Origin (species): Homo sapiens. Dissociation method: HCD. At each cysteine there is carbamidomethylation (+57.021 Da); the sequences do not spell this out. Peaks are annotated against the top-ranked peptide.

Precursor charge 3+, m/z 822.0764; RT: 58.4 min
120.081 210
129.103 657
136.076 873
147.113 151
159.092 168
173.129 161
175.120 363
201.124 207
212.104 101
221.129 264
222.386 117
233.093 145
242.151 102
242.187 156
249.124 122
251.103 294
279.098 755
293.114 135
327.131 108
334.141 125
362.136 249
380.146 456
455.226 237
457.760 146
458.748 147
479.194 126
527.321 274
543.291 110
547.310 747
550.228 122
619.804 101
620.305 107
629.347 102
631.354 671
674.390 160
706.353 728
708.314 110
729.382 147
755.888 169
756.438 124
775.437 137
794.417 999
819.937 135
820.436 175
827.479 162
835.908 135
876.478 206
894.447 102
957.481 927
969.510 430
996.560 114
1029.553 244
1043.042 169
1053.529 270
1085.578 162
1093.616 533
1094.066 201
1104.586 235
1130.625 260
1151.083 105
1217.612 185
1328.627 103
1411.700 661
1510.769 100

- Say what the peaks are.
  175.120 = y1 +R | 631.354 = y6 | 794.417 = y7 +Y | 957.481 = y8 +Y | 1085.578 = y9 +K | 543.291 = y9++ | 1411.700 = y12 +PND | 706.353 = y12++ | 1510.769 = y13 +V | 755.888 = y13++ | 819.937 = y14++ +K | 876.478 = y15++ +L | 969.510 = y17++ +GE | 1043.042 = y18++ +F | 729.382 = y19+++ +T | 1151.083 = y20++ +D | 279.098 = b2 +YD | 380.146 = b3 +T | 1053.529 = b9 | 835.908 = b14++ | 362.136 = b3-H2O | 251.103 = a2 | 173.129 = internal-TV-CO | 201.124 = internal-TV | 212.104 = internal-PN | 221.129 = internal-TF-CO | 242.187 = internal-LK | 249.124 = internal-TF | 327.131 = internal-PND | 334.141 = internal-FGE | 455.226 = internal-PNDK | 120.081 = immonium F | 136.076 = immonium Y | 820.436 = y14++ iso1

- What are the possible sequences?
  YDTFGELKVPNDKYYGAQTVR 0.99